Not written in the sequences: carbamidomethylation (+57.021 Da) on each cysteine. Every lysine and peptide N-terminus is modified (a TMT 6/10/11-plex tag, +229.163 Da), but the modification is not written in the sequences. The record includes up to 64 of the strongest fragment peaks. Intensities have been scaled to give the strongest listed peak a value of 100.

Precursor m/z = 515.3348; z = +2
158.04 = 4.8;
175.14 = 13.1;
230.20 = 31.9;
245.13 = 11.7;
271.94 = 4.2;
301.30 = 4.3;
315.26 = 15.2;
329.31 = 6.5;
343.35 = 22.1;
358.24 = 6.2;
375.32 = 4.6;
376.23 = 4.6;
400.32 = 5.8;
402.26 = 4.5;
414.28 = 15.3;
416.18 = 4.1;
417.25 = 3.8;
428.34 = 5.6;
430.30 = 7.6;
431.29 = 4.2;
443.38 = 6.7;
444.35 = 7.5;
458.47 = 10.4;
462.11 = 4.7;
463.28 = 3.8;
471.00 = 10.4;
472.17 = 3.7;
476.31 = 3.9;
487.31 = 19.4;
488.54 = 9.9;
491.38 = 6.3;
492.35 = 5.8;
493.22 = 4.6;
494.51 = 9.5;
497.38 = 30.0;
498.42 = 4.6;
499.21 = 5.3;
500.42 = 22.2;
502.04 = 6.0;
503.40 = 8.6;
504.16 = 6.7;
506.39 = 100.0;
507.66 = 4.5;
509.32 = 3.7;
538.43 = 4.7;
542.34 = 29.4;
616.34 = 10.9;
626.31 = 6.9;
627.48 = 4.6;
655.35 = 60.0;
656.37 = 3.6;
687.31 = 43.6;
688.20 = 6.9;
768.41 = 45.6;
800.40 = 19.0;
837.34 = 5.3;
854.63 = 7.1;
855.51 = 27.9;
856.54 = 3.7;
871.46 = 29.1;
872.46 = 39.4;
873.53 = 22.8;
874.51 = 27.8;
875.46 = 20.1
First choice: LAQLLSR 0.80
Precursor neutral mass: 1028.655 Da
Interpreted peaks: 158.04 y1-NH3; 175.14 y1; 245.13 y2-NH3 or y4(2+); 315.26 a1; 343.35 b1; 358.24 y3-NH3; 375.32 y3; 414.28 b2; 506.39 precursor-H2O(2+); 542.34 b3; 616.34 y5; 655.35 b4; 656.37 b4 isotope; 687.31 y6; 688.20 y6 isotope; 768.41 b5; 855.51 b6; 856.54 b6 isotope

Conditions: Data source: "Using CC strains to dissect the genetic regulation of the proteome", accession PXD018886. The sample comes from Mus musculus. Liver proteomes from male and female mice of 58 Collaborative Cross inbred strains were profiled to study genetic and sex regulation of protein abundance and map protein QTLs. Samples were multiplexed in twelve TMT11plex sets with a pooled reference channel, each fractionated before LC-MS/MS. Experimental condition: material: liver; strain: Collaborative Cross inbred strains (mixed); mixed: 10 Collaborative Cross mice of both sexes plus pooled reference channel. Digestion of the proteins employed trypsin. Run on Orbitrap Fusion Lumos, fragmented with CID. Fragment masses are of low resolution, good to about 0.5 m/z.